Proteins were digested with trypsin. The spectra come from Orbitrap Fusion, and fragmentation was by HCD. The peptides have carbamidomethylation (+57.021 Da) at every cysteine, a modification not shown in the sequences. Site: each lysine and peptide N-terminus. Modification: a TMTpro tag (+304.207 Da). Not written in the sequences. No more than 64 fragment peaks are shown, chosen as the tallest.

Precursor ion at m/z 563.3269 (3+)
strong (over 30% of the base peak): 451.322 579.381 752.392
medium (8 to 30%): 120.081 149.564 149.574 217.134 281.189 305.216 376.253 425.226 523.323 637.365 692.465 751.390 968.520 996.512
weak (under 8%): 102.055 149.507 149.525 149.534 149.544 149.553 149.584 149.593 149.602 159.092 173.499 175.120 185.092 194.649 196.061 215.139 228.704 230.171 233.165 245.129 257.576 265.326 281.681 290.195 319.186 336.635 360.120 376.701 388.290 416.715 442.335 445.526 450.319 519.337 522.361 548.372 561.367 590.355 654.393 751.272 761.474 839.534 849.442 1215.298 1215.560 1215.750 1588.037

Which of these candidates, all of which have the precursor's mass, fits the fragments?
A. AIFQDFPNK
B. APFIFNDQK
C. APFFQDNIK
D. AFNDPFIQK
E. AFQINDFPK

Best fit: D
Matched b and y ions stand at 2 for A, 4 for B, 2 for C, 11 for D and 4 for E.

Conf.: 99%
Ions assigned: 120.081 = Imm-F, 217.134 = int(PF-CO), 245.129 = int(PF), 281.681 = y2-NH3^2, 290.195 = y2^2, 305.216 = intact tag, 376.253 = b1, 451.322 = y1, 523.323 = b2, 561.367 = y2-H2O, 579.381 = y2, 637.365 = b3, 692.465 = y3, 752.392 = b4, 839.534 = y4, 849.442 = b5, 968.520 = a6, 996.512 = b6